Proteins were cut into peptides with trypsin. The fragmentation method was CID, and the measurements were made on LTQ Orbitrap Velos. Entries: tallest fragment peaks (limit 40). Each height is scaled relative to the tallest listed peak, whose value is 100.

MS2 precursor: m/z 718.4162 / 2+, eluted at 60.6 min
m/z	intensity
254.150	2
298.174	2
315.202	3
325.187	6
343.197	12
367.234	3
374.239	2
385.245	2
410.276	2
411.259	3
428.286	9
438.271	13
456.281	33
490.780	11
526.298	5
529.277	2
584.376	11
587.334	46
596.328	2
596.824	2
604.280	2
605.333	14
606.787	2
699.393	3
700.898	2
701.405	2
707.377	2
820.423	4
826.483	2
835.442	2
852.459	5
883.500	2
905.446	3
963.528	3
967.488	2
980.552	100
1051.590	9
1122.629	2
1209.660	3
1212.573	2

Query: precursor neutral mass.
M = (m/z − 1.00728) × 2 = 1434.818 Da.

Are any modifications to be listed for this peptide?
Nope.

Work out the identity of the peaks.
374.24 is y4; 584.38 is y6 +PI; 826.48 is y9 +NGA; 883.50 is y10 +G; 980.55 is y11 +P; 490.78 is y11^2; 1051.59 is y12 +A; 526.30 is y12^2; 1122.63 is y13 +A; 1209.66 is y14 +S; 605.33 is y14^2; 385.25 is b4; 456.28 is b5 +A; 852.46 is b10; 963.53 is y11-NH3; 596.33 is y14-H2O^2; 596.82 is y14-NH3^2; 367.23 is b4-H2O; 438.27 is b5-H2O; 707.38 is b8-NH3; 428.29 is a5; 325.19 is int. PIGG; 343.20 is int. LSAA

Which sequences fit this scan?
#1 ILSAAPGNGAPIGGLK: 99%

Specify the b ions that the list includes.
b4, b5 and b10.